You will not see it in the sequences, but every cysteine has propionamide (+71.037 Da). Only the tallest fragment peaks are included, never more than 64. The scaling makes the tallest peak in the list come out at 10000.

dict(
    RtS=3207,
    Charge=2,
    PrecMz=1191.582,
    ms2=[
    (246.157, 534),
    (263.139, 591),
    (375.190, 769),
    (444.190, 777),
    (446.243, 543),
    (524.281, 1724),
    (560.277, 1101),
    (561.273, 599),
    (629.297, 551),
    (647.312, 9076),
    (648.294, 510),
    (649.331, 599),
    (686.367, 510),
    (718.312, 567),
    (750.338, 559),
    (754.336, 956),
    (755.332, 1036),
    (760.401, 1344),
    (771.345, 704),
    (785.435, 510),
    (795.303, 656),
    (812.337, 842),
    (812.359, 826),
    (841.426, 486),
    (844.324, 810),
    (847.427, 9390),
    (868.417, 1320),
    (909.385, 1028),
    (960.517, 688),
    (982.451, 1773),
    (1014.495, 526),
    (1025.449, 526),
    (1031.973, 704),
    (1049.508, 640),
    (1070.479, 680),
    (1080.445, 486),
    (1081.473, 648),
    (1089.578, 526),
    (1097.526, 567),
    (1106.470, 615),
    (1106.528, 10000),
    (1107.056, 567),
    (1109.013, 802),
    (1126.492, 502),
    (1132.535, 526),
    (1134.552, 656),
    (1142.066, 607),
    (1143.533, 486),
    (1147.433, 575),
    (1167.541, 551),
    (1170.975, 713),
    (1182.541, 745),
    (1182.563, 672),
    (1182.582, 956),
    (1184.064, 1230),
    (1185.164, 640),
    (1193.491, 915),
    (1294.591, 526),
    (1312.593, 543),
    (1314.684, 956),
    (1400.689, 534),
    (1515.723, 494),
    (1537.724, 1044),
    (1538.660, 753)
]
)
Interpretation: VAPQQDDLDSPQQISISNAEAR
Confidence: 0.99
Mods: none | Calculated monoisotopic mass: 2381.1459 Da | Share of listed intensity explained: 57% | Backbone bonds with an ion: 14 of 21 | Species: Homo sapiens | Residues the ladder does not order: P3-Q5, S10-Q12, A19-E20, A21-R22
Identified fragments: y20²⁺ 1106.528 | y8 847.427 | y6 647.312 | b9 982.451 | b5 524.281 | y7 760.401 | y5 560.277 | b7 754.336 | prec-H2O²⁺ 1182.582 | y9 960.517 | y19-NH3²⁺ 1049.508 | y21²⁺ 1142.066 | y20-H2O²⁺ 1097.526 | y6-H2O 629.297 | y4 446.243 | y2 246.157 | y13 1400.689 | b12 1294.591 | y14 1515.723

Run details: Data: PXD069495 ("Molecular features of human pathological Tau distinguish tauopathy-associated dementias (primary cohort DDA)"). Sample origin: Homo sapiens. Experimental condition: material: cerebral cortex; clinical group: chronic traumatic encephalopathy; extract: sarkosyl-insoluble fraction. Peptides were produced with trypsin as the protease. Mass spectrometer: timsTOF Pro.